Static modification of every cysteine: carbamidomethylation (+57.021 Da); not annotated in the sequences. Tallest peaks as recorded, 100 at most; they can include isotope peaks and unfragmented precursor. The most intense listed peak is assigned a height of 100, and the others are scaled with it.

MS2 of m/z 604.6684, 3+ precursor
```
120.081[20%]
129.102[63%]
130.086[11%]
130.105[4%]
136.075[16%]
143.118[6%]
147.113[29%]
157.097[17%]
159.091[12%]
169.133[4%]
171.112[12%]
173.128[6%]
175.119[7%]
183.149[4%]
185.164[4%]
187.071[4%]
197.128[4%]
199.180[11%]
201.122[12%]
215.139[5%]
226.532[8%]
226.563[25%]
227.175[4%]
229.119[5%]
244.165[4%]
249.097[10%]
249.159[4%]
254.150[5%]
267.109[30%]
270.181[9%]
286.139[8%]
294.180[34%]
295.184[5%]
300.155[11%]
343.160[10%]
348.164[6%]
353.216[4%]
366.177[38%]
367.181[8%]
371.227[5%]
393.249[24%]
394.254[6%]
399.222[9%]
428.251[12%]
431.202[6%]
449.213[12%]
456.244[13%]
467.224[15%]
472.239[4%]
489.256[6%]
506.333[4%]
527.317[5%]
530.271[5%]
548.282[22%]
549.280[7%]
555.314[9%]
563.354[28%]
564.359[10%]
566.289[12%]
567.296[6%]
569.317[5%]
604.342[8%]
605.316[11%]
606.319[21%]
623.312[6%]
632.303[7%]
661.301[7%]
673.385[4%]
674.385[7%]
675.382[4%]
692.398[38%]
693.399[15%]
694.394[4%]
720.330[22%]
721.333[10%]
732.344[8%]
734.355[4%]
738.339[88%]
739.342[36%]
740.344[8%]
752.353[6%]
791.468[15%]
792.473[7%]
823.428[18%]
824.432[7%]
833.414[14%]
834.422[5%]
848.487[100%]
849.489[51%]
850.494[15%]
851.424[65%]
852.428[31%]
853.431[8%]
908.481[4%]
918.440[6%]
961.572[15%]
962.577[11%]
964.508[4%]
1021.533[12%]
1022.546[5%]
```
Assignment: EHVTVGDIIGVEGIVFK
Conf.: high, 99%
Modifications: none; Elemental formula: C83H134N20O25; Calculated mass: 1810.9829 Da; Mass error: +0.3 ppm; Matched intensity: 81%; Bonds covered: 15 of 16; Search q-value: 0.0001; From protein: Lysine--tRNA ligase (lysS, H9UDF1); Protein positions: 98-114; Organism: Fervidobacterium pennivorans; Observed mass: 1810.983 Da; Residues the ladder does not order: E1-H2
Annotation: y8 = 848.487, b7 = 738.339, b8 = 851.424, y1-18 = 129.102, y8 13C = 849.489, b3 = 366.177, y6 = 692.398, b7 13C = 739.342, y2 = 294.180, b8 13C = 852.428, b2 = 267.109, y1 = 147.113, y5 = 563.354, y3 = 393.249, b7-18 = 720.330, b5-18 = 548.282, imm. F = 120.081, a8 = 823.428, int. VG = 157.097, y9 = 961.572, y8 13C2 = 850.494, b4 = 467.224, y7 = 791.468, y6 13C = 693.399, b8-18 = 833.414, int. IG = 171.112, b4-18 = 449.213, b10 = 1021.533, b5 = 566.289, int. VT = 201.122, y1-17 = 130.086, int. EGI = 300.155, int. II-28 = 199.180, y9 13C = 962.577, y5 13C = 564.359, int. GVEG = 343.160, b2-18 = 249.097, b7-18 13C = 721.333, int. IGV = 270.181, int. GDII = 399.222, b3 13C = 367.181, b7 13C2 = 740.344, int. GDI = 286.139, b8 13C2 = 853.431, y7 13C = 792.473, y6-18 = 674.385, a8 13C = 824.432, b6 = 623.312, int. IG-28 = 143.118, b5 13C = 567.296, int. VT-28 = 173.128, b3-18 = 348.164, y3 13C = 394.254, y2 13C = 295.184, b10 13C = 1022.546, b8-18 13C = 834.422, int. DI = 229.119, y1-18 13C = 130.105, int. II = 227.175, y3^2+ = 197.128, y6-18 13C = 675.382, b9 = 964.508, y4 = 506.333, int. EG = 187.071, y13^2+ = 673.385

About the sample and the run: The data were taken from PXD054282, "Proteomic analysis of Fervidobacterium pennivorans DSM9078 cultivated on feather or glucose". Sample from Fervidobacterium pennivorans DSM 9078. The sample: strain: DSM 9078; genome: CP003260. The proteins underwent trypsin digestion. The instrument in this experiment was Orbitrap Exploris 480.